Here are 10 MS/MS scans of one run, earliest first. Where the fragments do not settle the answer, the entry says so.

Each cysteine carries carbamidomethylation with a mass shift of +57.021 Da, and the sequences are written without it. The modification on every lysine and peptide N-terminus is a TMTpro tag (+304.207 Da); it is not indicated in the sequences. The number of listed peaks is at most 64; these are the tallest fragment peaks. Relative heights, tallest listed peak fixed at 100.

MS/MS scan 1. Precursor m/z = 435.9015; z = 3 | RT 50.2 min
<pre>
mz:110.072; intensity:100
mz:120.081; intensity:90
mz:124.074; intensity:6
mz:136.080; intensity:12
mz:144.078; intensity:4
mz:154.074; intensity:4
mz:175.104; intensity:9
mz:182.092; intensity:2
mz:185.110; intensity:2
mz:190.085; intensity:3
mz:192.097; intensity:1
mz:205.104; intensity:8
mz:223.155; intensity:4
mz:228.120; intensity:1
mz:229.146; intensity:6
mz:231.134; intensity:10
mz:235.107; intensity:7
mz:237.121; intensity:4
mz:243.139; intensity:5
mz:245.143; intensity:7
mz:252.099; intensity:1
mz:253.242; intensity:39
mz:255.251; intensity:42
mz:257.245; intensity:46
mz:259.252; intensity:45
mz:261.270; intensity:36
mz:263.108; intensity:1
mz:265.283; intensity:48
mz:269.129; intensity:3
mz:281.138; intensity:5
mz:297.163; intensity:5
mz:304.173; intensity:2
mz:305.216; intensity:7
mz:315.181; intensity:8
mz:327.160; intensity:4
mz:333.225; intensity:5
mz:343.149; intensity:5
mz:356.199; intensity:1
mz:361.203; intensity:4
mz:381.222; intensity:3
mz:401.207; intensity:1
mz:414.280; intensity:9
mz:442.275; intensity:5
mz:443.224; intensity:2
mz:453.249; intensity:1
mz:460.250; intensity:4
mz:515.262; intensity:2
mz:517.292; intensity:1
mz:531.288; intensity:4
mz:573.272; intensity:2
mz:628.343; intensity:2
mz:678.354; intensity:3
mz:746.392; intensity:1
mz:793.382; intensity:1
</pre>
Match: HADFAGVER
Match probability: 0.40
Not ruled out: another sequence or form 0.60
What each peak is: immonium H at 110.072, immonium F at 120.081, intact tag at 305.216, a1+ at 414.280, b1+ at 442.275, y4-NH3+ at 443.224, y4+ at 460.250, y5+ at 531.288, b3+ at 628.343, y6+ at 678.354, y7+ at 793.382

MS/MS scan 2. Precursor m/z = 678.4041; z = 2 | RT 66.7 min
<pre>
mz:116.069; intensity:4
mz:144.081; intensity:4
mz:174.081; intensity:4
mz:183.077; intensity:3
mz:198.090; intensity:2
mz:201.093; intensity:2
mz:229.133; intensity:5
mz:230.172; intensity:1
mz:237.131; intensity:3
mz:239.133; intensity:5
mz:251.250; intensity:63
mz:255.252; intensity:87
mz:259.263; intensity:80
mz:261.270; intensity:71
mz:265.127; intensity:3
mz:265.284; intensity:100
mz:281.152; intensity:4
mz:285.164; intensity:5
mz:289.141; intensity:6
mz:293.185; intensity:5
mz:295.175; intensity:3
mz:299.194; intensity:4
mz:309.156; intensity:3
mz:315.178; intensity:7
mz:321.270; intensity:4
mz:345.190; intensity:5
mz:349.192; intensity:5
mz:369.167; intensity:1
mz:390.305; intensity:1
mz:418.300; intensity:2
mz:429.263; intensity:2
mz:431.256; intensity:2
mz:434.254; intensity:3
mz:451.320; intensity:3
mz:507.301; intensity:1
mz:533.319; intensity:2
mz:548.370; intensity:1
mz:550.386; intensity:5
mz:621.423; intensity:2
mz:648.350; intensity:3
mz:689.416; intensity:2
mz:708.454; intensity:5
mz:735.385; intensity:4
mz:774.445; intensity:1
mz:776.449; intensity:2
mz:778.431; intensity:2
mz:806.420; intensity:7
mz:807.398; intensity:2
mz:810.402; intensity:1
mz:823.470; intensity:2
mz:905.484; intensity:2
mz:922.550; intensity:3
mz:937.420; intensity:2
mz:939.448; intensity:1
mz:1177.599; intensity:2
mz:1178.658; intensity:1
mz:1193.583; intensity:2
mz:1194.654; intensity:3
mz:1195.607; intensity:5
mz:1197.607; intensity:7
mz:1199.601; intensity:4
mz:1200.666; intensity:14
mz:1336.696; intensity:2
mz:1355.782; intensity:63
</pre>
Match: EVDSAVK
Match probability: 0.70
Not ruled out: another sequence or form 0.30
What each peak is: b1+ at 434.254, y1+ at 451.320, b2+ at 533.319, y2+ at 550.386, y3+ at 621.423, b3+ at 648.350, y4+ at 708.454, b4+ at 735.385, b5+ at 806.420, y5+ at 823.470, b6+ at 905.484, y6+ at 922.550

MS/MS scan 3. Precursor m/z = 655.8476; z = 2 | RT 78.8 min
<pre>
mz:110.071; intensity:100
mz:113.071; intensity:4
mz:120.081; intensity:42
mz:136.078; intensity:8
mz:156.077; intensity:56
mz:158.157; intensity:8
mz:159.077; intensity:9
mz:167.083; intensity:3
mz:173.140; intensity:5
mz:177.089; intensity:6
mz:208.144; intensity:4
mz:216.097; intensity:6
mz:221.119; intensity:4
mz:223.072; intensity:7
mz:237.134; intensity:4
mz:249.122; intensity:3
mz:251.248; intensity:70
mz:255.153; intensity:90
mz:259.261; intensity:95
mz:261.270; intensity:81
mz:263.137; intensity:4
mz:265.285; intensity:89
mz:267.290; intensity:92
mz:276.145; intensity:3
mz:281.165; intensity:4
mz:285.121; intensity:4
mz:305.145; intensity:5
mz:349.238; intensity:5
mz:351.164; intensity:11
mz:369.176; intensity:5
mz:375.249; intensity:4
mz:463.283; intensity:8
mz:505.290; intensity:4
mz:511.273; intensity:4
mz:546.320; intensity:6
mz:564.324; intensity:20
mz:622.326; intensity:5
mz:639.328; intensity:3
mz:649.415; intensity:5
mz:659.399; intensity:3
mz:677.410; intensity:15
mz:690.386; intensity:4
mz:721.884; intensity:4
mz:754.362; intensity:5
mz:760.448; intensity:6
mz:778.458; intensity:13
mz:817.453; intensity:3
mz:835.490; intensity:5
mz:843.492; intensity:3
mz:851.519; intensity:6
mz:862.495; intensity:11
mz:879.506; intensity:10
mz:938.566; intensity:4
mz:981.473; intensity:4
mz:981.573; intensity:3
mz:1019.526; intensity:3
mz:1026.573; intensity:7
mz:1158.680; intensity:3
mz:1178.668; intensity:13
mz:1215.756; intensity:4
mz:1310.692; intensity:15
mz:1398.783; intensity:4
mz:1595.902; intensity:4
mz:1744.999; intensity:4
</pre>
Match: TGTITTFEH
Match probability: 0.99
Molecular formula: C52[13C]7H92N12[15N]2O19
Peptide ends: one end was not made by the enzyme
What each peak is: immonium H at 110.071, immonium F at 120.081, y1+ at 156.077, y2+ at 285.121, b2+ at 463.283, b3-H2O+ at 546.320, b3+ at 564.324, a4+ at 649.415, b4-H2O+ at 659.399, b4+ at 677.410, b5-H2O+ at 760.448, b5+ at 778.458, b6+ at 879.506, b7+ at 1026.573, p+ at 1310.692

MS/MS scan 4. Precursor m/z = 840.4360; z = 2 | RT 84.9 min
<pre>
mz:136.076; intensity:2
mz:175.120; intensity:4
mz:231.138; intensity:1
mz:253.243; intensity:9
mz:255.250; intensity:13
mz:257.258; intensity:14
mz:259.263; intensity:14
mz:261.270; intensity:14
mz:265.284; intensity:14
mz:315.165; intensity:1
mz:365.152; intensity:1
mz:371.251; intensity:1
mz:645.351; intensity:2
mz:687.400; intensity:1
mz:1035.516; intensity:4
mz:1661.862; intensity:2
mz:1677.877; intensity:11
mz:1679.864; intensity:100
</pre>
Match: GPADGYAAIAQADR
Match probability: 0.60
Not ruled out: another sequence or form 0.40
What each peak is: immonium Y at 136.076, y1+ at 175.120, b4+ at 645.351, y10+ at 1035.516, p+ at 1679.864

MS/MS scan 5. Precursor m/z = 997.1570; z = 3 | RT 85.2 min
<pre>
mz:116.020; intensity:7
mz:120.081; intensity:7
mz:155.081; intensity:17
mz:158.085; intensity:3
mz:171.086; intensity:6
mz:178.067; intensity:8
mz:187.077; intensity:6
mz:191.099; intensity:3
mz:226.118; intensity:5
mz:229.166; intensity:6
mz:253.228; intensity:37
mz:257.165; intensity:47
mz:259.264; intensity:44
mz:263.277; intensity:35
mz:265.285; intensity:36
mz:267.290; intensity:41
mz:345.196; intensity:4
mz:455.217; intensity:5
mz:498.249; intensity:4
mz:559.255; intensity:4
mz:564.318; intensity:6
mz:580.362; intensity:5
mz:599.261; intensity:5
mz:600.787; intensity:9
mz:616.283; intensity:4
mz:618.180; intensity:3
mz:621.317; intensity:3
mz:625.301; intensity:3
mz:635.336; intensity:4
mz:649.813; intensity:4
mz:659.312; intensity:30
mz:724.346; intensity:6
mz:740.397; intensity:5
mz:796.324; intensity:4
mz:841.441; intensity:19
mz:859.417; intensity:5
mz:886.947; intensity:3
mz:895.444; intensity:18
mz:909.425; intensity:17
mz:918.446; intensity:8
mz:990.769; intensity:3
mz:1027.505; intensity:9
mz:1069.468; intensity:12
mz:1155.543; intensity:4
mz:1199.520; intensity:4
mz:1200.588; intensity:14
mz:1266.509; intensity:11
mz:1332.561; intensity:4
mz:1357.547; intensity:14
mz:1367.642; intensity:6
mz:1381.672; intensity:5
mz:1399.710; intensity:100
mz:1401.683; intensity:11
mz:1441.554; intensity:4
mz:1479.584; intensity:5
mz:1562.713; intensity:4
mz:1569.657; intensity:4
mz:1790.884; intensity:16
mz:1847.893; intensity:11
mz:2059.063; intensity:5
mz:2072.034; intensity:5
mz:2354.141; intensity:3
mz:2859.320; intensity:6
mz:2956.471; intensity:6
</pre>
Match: GDTGP[Oxidation]P[Oxidation]GPQGPP[Oxidation]GPQGPNGLSIP[Oxidation]GEQGR
Match probability: 0.30
Not ruled out: another sequence or form 0.70
What each peak is: b4+ at 635.336, y6+ at 659.312, y8+ at 859.417, y18-NH3++ at 886.947, y18++ at 895.444, b7+ at 918.446, y21-H2O++ at 1027.505, b10+ at 1200.588, y21+ at 2072.034

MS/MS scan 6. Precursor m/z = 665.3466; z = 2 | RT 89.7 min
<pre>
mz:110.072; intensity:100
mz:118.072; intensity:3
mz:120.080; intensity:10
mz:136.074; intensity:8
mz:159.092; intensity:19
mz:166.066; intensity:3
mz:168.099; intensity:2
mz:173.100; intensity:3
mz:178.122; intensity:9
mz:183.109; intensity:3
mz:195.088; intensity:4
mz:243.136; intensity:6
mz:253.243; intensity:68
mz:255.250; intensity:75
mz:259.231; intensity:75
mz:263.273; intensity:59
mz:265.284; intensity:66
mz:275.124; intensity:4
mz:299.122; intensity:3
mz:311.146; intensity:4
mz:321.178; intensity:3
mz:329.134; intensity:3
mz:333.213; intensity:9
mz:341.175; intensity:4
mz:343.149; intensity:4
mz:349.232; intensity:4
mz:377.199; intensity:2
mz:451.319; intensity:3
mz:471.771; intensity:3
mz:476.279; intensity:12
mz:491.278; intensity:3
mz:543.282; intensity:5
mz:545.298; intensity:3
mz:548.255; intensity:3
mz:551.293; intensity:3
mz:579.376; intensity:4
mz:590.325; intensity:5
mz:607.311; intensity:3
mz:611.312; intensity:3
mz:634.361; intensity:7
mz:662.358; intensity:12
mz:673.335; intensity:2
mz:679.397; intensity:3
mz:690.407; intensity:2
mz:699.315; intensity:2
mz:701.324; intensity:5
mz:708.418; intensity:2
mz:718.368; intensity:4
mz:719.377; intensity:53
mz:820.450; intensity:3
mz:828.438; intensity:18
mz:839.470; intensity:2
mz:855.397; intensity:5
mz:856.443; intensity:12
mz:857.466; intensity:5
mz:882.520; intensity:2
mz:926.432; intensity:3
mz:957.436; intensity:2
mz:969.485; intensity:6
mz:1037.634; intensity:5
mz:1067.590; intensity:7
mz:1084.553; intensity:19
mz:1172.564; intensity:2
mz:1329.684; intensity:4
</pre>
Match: GNWGHLDQV
Match probability: 0.95
Molecular formula: C53[13C]7H89N15[15N]2O17
Peptide ends: one end was not made by the enzyme
What each peak is: immonium H at 110.072, immonium W at 159.092, b2+ at 476.279, y5+ at 611.312, a3+ at 634.361, b3+ at 662.358, b4+ at 719.377, a5+ at 828.438, b5+ at 856.443, b7+ at 1084.553, p+ at 1329.684

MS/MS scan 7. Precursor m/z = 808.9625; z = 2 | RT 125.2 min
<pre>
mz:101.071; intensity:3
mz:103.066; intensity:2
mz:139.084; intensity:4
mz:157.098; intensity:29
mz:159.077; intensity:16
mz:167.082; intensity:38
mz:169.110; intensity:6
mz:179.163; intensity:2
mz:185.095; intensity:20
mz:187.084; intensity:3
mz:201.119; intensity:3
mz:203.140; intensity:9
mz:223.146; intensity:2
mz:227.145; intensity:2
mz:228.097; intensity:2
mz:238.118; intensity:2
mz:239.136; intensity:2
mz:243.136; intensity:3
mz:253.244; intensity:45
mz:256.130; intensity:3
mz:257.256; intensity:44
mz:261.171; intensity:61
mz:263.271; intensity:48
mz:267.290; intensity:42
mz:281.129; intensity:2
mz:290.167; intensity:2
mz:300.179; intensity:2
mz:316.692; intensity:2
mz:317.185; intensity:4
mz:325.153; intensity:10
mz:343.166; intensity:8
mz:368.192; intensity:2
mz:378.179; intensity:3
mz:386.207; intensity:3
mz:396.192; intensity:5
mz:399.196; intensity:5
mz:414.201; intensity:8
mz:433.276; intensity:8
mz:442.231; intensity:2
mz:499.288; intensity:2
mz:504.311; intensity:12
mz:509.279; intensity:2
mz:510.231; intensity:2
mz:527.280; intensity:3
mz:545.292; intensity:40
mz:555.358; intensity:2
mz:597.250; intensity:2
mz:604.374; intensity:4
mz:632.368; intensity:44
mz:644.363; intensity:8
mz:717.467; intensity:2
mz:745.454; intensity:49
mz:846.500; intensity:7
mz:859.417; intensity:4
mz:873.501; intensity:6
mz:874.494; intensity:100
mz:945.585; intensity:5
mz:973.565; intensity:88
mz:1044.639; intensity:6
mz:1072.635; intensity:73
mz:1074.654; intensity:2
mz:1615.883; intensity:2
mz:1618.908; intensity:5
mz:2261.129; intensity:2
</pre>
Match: QAQIEVVPSASAL
Match probability: 0.99
Molecular formula: C65[13C]7H122N16[15N]2O23
Peptide ends: one end was not made by the enzyme
What each peak is: immonium Q at 101.071, internal-SA at 159.077, y2+ at 203.140, internal-PSA-H2O at 238.118, internal-IE at 243.136, internal-PSA at 256.130, y3+ at 290.167, internal-PSASA at 414.201, b1+ at 433.276, internal-AQIE at 442.231, b2+ at 504.311, y6-H2O+ at 527.280, y6+ at 545.292, a3+ at 604.374, b3+ at 632.368, y7+ at 644.363, b4+ at 745.454, a5+ at 846.500, b5+ at 874.494, b6+ at 973.565, a7+ at 1044.639, b7+ at 1072.635

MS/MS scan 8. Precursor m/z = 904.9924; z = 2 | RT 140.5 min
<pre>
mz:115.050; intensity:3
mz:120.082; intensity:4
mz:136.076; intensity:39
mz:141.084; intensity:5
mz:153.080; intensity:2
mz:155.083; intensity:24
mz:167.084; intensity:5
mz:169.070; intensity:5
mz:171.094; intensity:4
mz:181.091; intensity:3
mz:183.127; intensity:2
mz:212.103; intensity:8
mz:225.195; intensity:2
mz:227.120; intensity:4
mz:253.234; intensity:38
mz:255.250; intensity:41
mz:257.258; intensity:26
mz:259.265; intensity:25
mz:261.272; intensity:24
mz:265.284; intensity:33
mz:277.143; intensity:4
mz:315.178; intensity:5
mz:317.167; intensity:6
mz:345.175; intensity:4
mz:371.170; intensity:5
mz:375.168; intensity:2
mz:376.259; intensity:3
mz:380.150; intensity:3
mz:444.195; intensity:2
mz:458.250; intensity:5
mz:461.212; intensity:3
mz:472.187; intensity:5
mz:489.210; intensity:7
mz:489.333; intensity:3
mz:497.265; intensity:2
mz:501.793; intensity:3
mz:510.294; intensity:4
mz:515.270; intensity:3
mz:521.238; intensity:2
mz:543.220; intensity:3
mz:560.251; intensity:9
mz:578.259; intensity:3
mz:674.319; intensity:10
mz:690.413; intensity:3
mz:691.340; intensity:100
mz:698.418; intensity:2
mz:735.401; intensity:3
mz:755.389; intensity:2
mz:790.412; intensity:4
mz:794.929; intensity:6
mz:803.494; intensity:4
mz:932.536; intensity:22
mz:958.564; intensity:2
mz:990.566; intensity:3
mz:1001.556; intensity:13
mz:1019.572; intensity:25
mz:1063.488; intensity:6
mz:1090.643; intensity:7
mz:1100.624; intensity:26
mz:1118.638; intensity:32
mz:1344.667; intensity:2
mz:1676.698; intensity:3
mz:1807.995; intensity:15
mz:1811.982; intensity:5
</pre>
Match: ALSNLESVPGGYNAL
Match probability: 0.99
Molecular formula: C74[13C]7H130N18[15N]2O26
Peptide ends: one end was not made by the enzyme
What each peak is: internal-GG at 115.050, immonium Y at 136.076, internal-PG at 155.083, internal-PGG at 212.103, internal-PGGY at 375.168, internal-PGGYN at 489.210, b2+ at 489.333, y7-NH3+ at 674.319, b4+ at 690.413, y7+ at 691.340, y8+ at 790.412, b5+ at 803.494, b6+ at 932.536, b7-H2O+ at 1001.556, b7+ at 1019.572, a8+ at 1090.643, b8-H2O+ at 1100.624, b8+ at 1118.638

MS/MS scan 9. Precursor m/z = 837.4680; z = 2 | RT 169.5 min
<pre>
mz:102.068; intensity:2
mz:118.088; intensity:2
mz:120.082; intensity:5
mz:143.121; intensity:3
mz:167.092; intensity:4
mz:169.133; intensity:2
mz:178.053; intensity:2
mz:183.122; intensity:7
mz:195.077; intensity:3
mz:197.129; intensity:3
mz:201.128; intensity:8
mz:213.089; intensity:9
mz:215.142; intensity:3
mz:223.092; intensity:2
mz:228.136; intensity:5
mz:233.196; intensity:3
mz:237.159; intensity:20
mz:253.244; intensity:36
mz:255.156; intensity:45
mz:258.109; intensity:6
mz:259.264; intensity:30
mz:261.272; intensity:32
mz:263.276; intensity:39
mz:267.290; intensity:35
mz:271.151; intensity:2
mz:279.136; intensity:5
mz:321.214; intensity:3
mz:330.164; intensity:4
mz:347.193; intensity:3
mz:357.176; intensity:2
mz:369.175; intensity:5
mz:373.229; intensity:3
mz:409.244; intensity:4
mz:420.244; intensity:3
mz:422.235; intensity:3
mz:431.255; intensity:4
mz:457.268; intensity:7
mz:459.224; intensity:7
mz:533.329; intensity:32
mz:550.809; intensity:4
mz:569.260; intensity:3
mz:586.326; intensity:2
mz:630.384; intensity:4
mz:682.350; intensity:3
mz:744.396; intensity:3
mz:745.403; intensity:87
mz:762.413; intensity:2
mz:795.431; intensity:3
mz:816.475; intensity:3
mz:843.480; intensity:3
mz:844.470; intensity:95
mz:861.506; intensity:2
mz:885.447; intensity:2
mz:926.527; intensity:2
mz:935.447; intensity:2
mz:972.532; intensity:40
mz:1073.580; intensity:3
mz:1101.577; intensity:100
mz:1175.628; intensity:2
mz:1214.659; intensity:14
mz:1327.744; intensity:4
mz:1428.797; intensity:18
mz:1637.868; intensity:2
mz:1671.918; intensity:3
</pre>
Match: DLPDVQELITQV
Match probability: 0.99
Molecular formula: C68[13C]7H125N15[15N]2O25
Peptide ends: one end was not made by the enzyme
What each peak is: y1+ at 118.088, internal-PD at 213.089, y2-H2O+ at 228.136, internal-QE at 258.109, y3-NH3+ at 330.164, y3+ at 347.193, internal-VQE at 357.176, b1+ at 420.244, internal-ELIT at 457.268, b2+ at 533.329, internal-PDVQE at 569.260, b3+ at 630.384, b4+ at 745.403, a5+ at 816.475, b5+ at 844.470, b6+ at 972.532, a7+ at 1073.580, b7+ at 1101.577, b8+ at 1214.659, b9+ at 1327.744, b10+ at 1428.797

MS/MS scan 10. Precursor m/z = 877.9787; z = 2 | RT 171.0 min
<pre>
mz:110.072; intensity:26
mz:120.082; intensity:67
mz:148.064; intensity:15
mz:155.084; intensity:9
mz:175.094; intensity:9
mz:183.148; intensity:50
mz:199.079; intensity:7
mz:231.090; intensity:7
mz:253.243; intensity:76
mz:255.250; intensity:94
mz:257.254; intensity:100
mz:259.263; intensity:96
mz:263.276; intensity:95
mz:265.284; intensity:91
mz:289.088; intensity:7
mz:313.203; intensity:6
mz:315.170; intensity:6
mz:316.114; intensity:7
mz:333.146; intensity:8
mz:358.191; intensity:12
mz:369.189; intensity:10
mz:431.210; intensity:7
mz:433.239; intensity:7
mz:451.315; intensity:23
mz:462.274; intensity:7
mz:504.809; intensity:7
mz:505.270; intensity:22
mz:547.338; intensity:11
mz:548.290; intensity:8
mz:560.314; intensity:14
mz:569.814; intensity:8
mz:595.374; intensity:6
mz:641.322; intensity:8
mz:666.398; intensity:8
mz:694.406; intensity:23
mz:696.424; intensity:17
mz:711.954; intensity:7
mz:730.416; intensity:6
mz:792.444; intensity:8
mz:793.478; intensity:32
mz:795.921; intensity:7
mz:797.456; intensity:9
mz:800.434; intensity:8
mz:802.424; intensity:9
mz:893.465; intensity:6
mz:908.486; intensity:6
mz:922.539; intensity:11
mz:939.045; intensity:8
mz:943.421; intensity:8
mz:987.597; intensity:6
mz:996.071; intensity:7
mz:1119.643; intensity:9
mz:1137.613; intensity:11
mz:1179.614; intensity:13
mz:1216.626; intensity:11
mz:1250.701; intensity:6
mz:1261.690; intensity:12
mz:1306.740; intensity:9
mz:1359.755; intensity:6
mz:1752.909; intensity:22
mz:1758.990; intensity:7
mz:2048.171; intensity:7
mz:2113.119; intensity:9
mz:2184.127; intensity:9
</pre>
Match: ELFVQSEIFPLE
Match probability: 0.75
Not ruled out: another sequence or form 0.25
What each peak is: immonium F at 120.082, y3+ at 358.191, y4+ at 505.270, b2+ at 547.338, b3+ at 694.406, b4+ at 793.478, b7+ at 1137.613, b8+ at 1250.701

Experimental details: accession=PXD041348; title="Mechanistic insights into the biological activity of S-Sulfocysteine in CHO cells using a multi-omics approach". Derived from Cricetulus griseus. Conditions of this sample: run type: fraction series; strain: CHO-K1 GS; material: cells; extract: tryptic peptides, high pH reversed-phase fraction; fraction: fraction 2. Protein cleavage by trypsin. Note that the instrument was timsTOF Pro.